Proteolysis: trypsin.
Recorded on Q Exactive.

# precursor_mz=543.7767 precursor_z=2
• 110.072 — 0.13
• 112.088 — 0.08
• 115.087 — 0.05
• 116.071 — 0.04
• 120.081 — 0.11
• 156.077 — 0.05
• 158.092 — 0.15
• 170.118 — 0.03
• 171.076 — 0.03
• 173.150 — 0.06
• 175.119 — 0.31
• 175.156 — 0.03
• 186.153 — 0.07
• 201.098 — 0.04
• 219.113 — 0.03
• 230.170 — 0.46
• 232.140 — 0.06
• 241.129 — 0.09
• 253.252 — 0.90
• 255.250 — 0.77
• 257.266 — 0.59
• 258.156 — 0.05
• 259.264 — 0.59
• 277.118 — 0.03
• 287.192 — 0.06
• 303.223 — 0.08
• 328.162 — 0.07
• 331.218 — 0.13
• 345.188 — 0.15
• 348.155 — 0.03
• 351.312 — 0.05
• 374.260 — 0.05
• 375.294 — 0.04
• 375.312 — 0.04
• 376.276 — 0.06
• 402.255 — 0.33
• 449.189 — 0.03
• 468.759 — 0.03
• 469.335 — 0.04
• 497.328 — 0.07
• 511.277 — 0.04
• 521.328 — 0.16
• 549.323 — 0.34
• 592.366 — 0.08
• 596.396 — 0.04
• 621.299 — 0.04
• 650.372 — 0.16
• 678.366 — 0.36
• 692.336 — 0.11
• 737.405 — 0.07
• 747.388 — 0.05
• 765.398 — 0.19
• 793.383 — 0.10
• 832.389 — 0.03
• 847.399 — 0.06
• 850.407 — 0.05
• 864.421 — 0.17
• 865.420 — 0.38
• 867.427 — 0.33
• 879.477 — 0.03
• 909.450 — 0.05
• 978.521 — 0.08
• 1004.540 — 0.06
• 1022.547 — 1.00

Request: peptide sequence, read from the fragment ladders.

Precursor (2+) at m/z 543.7767: neutral mass 1085.539 Da.

Starting from a proton (1.007), the b series reads from the N-terminus:
b1 331.218: +330.211 = T with the terminal +229.16
b2 402.255: +71.037 = A
b3 549.323: +147.068 = F
b4 678.366: +129.043 = E
b5 765.398: +87.032 = S
From the final b ion to the full peptide (MH+, water subtracted): 303.14 = tentatively M(+15.99) + R, order unknown

Reading, N- to C-terminus: [TMT6plex]-TAFES<303.14> (unresolved stretches are given as masses).

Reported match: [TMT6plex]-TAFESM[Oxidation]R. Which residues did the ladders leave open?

Gap 303.14 -> M[Oxidation]R (303.137)
Total: 1085.538 Da calculated, 1085.539 Da from the precursor.

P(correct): 98%
Interpreted peaks: 175.119 [y1], 331.218 [b1], 402.255 [b2], 549.323 [b3], 678.366 [b4], 765.398 [b5], 158.092 [y1-NH3], 258.156 [y2-CH4SO], 345.188 [y3-CH4SO], 621.299 [y5-CH4SO], 692.336 [y6-CH4SO], 747.388 [b5-H2O], 303.223 [a1], 374.260 [a2], 521.328 [a3], 650.372 [a4], 737.405 [a5], 348.155 [int(AFE)], 112.088 [immonium R-NH3], 120.081 [immonium F], 230.170 [cleaved tag]